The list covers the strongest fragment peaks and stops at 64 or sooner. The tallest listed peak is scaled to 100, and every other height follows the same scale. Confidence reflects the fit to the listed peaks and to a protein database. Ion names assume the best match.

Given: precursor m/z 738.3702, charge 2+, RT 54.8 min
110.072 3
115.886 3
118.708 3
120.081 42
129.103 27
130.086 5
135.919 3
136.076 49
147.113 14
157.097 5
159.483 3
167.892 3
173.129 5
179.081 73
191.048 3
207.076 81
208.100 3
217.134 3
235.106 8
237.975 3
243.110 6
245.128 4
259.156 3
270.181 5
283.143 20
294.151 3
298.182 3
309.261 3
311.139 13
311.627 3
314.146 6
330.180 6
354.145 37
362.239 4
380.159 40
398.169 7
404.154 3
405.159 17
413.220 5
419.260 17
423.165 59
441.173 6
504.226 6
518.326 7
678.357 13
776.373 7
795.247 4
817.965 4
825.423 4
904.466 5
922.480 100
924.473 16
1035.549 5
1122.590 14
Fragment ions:
147.11  y1 +K
362.24  y3 +SK
419.26  y4 +G
518.33  y5 +V
678.36  y6 +C(+57.02)
825.42  y7 +F
413.22  y7++
922.48  y8 +P
1035.55  y9 +L
1122.59  y10 +S
207.08  b1 +(+43.01)-Y
354.15  b2 +F
441.17  b3 +S
129.10  y1-H2O
130.09  y1-NH3
904.47  y8-H2O
423.17  b3-H2O
179.08  a1
157.10  VG internal
217.13  PF-CO internal
235.11  FS internal
245.13  PF internal
405.16  PFC(+57.02) internal
504.23  PFC(+57.02)V internal
120.08  imm. F
136.08  imm. Y
Suggested sequence: (+43.01)-YFSLPFC(+57.02)VGSKK (confidence 0.99)
Mods: carbamylation on the N-terminus and carbamidomethylation on C7
Calculated monoisotopic mass: 1474.7279 Da
Error: -1.4 ppm
Share of listed intensity explained: 77%
Observed mass: 1474.726 Da

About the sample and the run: The sample was sourced from Homo sapiens. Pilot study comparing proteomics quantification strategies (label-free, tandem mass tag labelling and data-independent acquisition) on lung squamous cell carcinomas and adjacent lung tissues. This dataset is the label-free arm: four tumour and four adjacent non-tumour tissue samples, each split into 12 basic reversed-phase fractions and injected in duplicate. Experimental condition: material: lung tissue; clinical group: lung squamous cell carcinoma tumor; method: label-free LC-MS/MS, Q Exactive, basic reversed-phase fractionation; fraction: bRPLC fraction 09. The digesting enzyme was trypsin. Fragmentation was done with HCD.